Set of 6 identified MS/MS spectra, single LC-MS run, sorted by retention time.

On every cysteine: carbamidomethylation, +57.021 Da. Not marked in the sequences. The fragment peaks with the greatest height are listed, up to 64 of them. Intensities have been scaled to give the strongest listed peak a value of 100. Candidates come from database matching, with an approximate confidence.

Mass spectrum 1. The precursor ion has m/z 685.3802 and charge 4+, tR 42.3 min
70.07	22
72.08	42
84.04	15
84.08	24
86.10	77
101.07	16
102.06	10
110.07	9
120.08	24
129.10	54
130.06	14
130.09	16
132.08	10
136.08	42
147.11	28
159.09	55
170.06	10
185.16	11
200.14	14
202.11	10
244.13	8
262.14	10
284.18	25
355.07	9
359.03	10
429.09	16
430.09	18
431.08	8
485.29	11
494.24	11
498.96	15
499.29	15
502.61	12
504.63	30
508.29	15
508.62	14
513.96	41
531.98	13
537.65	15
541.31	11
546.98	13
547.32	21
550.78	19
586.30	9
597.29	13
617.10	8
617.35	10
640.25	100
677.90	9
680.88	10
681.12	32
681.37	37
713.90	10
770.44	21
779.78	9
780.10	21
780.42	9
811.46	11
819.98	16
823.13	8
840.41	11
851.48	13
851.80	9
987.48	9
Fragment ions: 72.08 (immonium V) | 84.08 (immonium K-NH3) | 86.10 (immonium L/I) | 120.08 (immonium F) | 129.10 (y1-H2O) | 130.09 (y1-NH3) | 136.08 (immonium Y) | 147.11 (y1) | 159.09 (immonium W) | 200.14 (KA internal) | 244.13 (y2-H2O) | 262.14 (y2) | 494.24 (y8(2+)) | 513.96 (b13(3+)) | 546.98 (b14(3+)) | 547.32 (b14(3+)+i) | 550.78 (y9(2+)) | 597.29 (y5) | 617.10 (y21(4+)) | 617.35 (y21(4+)+i) | 680.88 (prec-H2O(4+)) | 681.12 (prec-NH3(4+)) | 681.37 (prec-NH3(4+)+i) | 713.90 (b12(2+)) | 770.44 (b13(2+)) | 811.46 (b14-NH3(2+)) | 819.98 (b14(2+)) | 840.41 (y7) | 851.48 (y22(3+)) | 987.48 (y8)
Best hit: WSKGKVRDKLNNLVLFDKATYDK (0.90)
Formula: C125H200N34O35 | Precursor mass error: +0.1 ppm | Bond coverage: 10 of 22 | Residues the ladder does not order: K3-N12, D17-K18, A19-Y21

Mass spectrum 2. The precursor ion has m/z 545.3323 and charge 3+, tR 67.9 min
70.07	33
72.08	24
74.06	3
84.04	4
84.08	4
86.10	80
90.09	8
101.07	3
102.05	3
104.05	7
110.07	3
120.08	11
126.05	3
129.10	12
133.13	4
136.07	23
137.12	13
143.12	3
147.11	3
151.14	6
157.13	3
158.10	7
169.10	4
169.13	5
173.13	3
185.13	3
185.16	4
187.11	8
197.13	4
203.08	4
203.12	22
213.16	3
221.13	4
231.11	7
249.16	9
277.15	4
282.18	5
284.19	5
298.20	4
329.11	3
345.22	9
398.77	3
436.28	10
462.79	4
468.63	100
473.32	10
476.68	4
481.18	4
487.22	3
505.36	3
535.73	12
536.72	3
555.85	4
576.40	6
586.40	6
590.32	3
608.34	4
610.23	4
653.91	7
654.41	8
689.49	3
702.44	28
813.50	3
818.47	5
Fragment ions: 70.07 (immonium P) | 72.08 (immonium V) | 84.04 (immonium Q-NH3) | 84.08 (immonium K-NH3) | 86.10 (immonium L/I) | 101.07 (immonium Q) | 104.05 (immonium M) | 203.12 (a2) | 231.11 (b2) | 345.22 (y3) | 398.77 (y7(2+)) | 436.28 (y12(3+)) | 468.63 (y13(3+)) | 473.32 (y4) | 555.85 (y10(2+)) | 586.40 (y5) | 608.34 (PPVQVS internal) | 653.91 (y12(2+)) | 654.41 (y12(2+)+i) | 702.44 (y13(2+))
Best hit: MVPPVQVSPLIKLGR (0.99)
Formula: C75H132N20O18S | Precursor mass error: +0.1 ppm | Bond coverage: 7 of 14 | Residues the ladder does not order: M1-V2, P4-V5, Q6-S8, P9-L10, L13-R15

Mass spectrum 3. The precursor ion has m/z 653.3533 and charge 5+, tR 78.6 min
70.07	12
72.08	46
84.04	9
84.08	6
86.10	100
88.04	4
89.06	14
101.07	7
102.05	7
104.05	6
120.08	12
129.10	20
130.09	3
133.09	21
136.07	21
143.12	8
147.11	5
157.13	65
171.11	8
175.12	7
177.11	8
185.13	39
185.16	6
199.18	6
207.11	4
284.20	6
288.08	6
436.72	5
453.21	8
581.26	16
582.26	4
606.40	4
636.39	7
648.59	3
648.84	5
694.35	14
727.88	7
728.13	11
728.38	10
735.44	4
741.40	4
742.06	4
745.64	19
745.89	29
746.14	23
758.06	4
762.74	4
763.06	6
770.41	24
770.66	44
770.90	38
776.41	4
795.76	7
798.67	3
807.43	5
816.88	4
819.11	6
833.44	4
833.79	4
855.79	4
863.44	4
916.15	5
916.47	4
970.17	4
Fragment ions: 72.08 (immonium V) | 84.04 (immonium E-H2O) | 84.08 (immonium K-NH3) | 86.10 (immonium L/I) | 88.04 (immonium D) | 101.07 (immonium Q) | 102.05 (immonium E) | 136.07 (immonium Y) | 143.12 (VA-CO internal) | 157.13 (a2) | 171.11 (VA internal) | 175.12 (y1) | 185.13 (b2) | 284.20 (b3) | 453.21 (y3) | 581.26 (y4) | 648.84 (b11-H2O(2+)) | 694.35 (y5) | 807.43 (y6) | 970.17 (y23(3+))
Best hit: ALVAYYQKYVDEASKKEIKDILIQYDR (0.90)
Formula: C150H236N36O45 | Precursor mass error: +0.5 ppm | Bond coverage: 8 of 26 | Residues the ladder does not order: A1-L2, Y5-I21, Y25-D26

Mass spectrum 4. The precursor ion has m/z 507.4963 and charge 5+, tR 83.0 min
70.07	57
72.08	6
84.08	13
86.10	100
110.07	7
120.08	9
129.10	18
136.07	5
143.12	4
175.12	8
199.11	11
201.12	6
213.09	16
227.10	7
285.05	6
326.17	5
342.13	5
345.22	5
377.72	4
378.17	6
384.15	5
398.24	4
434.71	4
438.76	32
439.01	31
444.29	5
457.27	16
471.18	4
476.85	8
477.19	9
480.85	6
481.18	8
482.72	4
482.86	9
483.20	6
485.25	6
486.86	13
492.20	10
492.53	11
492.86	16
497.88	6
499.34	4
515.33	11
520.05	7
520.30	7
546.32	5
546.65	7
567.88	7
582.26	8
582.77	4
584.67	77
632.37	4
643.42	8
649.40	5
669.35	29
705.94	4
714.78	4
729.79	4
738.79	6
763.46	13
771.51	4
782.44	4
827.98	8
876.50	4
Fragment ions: 70.07 (immonium P) | 72.08 (immonium V) | 84.08 (immonium K-NH3) | 86.10 (immonium L/I) | 110.07 (immonium H) | 136.07 (immonium Y) | 175.12 (y1) | 199.11 (b2-NH3) | 213.09 (PD internal) | 227.10 (PE internal) | 326.17 (PDL internal) | 342.13 (PED internal) | 345.22 (y3) | 444.29 (y4) | 457.27 (b5) | 499.34 (y9(2+)) | 515.33 (y5) | 567.88 (y10(2+)) | 584.67 (y15(3+)) | 643.42 (y6) | 649.40 (y11(2+)) | 669.35 (b7) | 705.94 (y12(2+)) | 763.46 (y13(2+)) | 771.51 (y7) | 782.44 (b8) | 827.98 (y14(2+)) | 876.50 (y15(2+))
Best hit: SKGLAPDLPEDLYHLIKKAVAVR (0.99)
Formula: C116H193N31O32 | Precursor mass error: +0.9 ppm | Bond coverage: 15 of 22 | Residues the ladder does not order: S1-A5, P6-D7, A21-V22

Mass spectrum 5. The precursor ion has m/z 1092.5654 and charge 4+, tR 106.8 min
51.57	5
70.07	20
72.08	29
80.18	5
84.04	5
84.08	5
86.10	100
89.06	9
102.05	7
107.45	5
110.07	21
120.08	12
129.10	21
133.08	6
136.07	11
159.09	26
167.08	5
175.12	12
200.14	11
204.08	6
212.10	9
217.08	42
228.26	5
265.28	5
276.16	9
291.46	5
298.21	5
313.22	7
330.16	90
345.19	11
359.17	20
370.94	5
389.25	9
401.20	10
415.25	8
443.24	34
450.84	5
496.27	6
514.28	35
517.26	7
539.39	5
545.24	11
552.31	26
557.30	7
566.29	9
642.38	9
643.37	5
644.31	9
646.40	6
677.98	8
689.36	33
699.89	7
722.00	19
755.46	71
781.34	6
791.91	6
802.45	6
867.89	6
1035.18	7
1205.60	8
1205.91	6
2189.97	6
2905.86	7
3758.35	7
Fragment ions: 70.07 (immonium P) | 72.08 (immonium V) | 84.04 (immonium E-H2O) | 84.08 (immonium K-NH3) | 86.10 (immonium L/I) | 102.05 (immonium E) | 110.07 (immonium H) | 120.08 (immonium F) | 136.07 (immonium Y) | 159.09 (immonium W) | 175.12 (y1) | 200.14 (AK internal) | 212.10 (PN internal) | 217.08 (b2) | 276.16 (y2) | 298.21 (LIA internal) | 313.22 (IAK internal) | 330.16 (b3) | 345.19 (y5(2+)) | 359.17 (PNF internal) | 389.25 (y3) | 415.25 (a4) | 443.24 (b4) | 496.27 (b5-H2O) | 514.28 (b5) | 545.24 (PNFW internal) | 552.31 (y4) | 566.29 (y9(2+)) | 642.38 (b6) | 644.31 (PNFWV internal) | 689.36 (y5) | 699.89 (b12(2+)) | 755.46 (b7) | 781.34 (y13(2+)) | 791.91 (b14-H2O(2+)) | 802.45 (y6)
Best hit: SELIAKIPNFWVTTFVNHPQVSALLGEEDEEALHYLTR (0.90)
Formula: C200H304N50O60 | Precursor mass error: +1.2 ppm | Bond coverage: 15 of 37 | Residues the ladder does not order: S1-E2, P8-V12, T13-L25, G26-D29, E30-A32

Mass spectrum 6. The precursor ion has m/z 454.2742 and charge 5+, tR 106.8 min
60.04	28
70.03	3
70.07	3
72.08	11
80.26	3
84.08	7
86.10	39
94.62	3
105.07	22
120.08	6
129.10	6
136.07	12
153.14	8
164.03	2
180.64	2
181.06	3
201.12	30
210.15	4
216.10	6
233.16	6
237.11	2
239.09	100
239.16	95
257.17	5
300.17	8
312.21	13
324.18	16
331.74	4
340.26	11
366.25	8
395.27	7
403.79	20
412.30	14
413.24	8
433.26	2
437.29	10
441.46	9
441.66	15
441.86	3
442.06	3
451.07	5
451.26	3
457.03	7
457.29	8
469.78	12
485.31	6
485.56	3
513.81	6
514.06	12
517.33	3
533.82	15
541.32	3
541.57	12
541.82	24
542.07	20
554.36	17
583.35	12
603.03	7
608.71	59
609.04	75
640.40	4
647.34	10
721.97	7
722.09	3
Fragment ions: 60.04 (a1) | 72.08 (immonium V) | 84.08 (immonium K-NH3) | 86.10 (immonium L/I) | 120.08 (immonium F) | 136.07 (immonium Y) | 216.10 (b2) | 413.24 (y6(2+)) | 469.78 (y7(2+)) | 533.82 (y8(2+)) | 554.36 (y13(3+)) | 583.35 (y9(2+)) | 608.71 (y14(3+)) | 609.04 (y14(3+)+i)
Best hit: SQDIYLRLLVKLYRFLAR (0.90)
Formula: C107H175N29O25 | Precursor mass error: +1.4 ppm | Bond coverage: 7 of 17 | Residues the ladder does not order: S1-Q2, D3-I4, L6-L9, Y13-R18

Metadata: The sample was sourced from Homo sapiens. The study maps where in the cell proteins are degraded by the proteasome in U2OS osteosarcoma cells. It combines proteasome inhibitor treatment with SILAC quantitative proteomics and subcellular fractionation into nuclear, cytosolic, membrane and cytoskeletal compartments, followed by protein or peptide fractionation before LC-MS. Conditions of this sample: strain: U2OS; material: cells; method: SILAC labelling, Q Exactive. Digest: trypsin. Note that fragmentation was by HCD.